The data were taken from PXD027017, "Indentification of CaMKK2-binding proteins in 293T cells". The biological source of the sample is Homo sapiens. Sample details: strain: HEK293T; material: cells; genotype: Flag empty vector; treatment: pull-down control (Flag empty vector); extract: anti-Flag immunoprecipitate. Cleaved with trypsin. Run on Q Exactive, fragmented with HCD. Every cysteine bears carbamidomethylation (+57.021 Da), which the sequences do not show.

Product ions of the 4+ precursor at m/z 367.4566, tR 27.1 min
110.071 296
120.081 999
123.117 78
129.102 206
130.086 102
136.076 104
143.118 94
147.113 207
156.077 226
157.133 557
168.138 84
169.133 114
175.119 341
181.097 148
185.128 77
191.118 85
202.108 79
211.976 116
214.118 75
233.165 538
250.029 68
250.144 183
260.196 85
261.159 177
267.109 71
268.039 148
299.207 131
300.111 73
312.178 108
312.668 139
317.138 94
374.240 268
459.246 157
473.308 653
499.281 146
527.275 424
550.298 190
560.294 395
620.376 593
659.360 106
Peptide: AICRPLPVTFHR (prob. 0.99)
Modified residues: only the fixed ones | Chemical formula: C66H107N21O15S | Precursor error: -0.2 ppm | Bond coverage: 6 of 11 | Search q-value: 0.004 | Protein: Copper homeostasis protein cutC homolog (CUTC, Q9NTM9) | Protein positions: 135-146 | Observed mass: 1465.797 Da | Specificity: one end was not made by the enzyme | Order taken from the database: A1-I2, C3-P7
Peak labels: {"Imm-H": 110.071, "Imm-F": 120.081, "a2+": 157.133, "y1+": 175.119, "b2+": 185.128, "y2+": 312.178, "y3+": 459.246, "int(ICRP)": 527.275, "y4+": 560.294, "y5+": 659.360}